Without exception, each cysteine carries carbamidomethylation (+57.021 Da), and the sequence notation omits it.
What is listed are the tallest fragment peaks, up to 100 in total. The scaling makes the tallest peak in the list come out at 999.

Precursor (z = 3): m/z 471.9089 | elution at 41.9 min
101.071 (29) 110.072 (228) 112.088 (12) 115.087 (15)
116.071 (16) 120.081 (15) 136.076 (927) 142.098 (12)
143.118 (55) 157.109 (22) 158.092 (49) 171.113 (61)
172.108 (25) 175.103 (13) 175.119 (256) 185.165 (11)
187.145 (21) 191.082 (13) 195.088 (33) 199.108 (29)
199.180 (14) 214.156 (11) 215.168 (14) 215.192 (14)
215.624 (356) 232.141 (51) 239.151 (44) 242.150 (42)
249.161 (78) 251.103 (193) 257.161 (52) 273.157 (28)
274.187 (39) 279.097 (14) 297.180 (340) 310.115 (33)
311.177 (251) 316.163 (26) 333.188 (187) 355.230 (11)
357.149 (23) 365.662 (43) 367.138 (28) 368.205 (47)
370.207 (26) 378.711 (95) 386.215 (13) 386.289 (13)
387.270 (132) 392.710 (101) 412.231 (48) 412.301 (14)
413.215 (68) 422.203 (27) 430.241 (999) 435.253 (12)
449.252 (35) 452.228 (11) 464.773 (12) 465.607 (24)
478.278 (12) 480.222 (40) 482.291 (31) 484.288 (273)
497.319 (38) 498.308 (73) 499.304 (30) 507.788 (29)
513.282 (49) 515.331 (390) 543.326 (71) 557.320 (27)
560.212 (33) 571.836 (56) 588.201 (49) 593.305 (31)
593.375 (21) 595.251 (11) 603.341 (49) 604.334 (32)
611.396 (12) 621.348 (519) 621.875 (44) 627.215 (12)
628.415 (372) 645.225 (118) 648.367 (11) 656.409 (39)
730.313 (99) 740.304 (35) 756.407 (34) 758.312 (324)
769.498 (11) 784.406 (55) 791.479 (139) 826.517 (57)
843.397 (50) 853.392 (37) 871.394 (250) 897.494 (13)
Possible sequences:
1) DYDGHGLLIPTGR (prob. 0.99)
Chemical formula: C62H96N18O20; Intensity explained: 54%; Backbone bonds with an ion: 10 of 12; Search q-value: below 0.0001; Protein: Leu/Ile/Val/Thr-binding protein putative signal peptide (FRAAL1482, Q0RQN5); Observed mass: 1412.705 Da
Assignments: y1 +R at 175.119 | y2 +G at 232.141 | y3 +T at 333.188 | y4 +P at 430.241 | y4++ at 215.624 | y5 +I at 543.326 | y6 +L at 656.409 | y7 +L at 769.498 | y8 +G at 826.517 | y9++ +H at 482.291 | b2 +DY at 279.097 | b5 +DGH at 588.201 | b6 +G at 645.225 | b7 +L at 758.312 | b8 +L at 871.394 | y1-H2O at 157.109 | y1-NH3 at 158.092 | y3-NH3 at 316.163 | y4-H2O at 412.231 | y4-NH3 at 413.215 | b6-H2O at 627.215 | b7-H2O at 740.304 | b8-H2O at 853.392 | a2 at 251.103 | a5 at 560.212 | a7 at 730.313 | a8 at 843.397 | internal GL-CO at 143.118 | internal GL at 171.113 | internal GH at 195.088 | internal PT at 199.108 | internal DGH at 310.115 | internal DGHG at 367.138 | imm H at 110.072 | imm R-NH3 at 112.088 | imm Y at 136.076
Looks chimeric with: VRLDHYLQLVR (3+, m/z 471.28): y2 at 274.187 | y3 at 387.270 | b4 at 484.288 | y4 at 515.331 | b5 at 621.348 | y5 at 628.415 | b6 at 784.406 | y6 at 791.479 | b7 at 897.494

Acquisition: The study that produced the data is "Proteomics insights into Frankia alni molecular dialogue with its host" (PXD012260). The sample was obtained from Frankia alni ACN14a. Recorded for this sample: strain: ACN14a. Protein digestion was performed with trypsin. Source instrument: Q Exactive.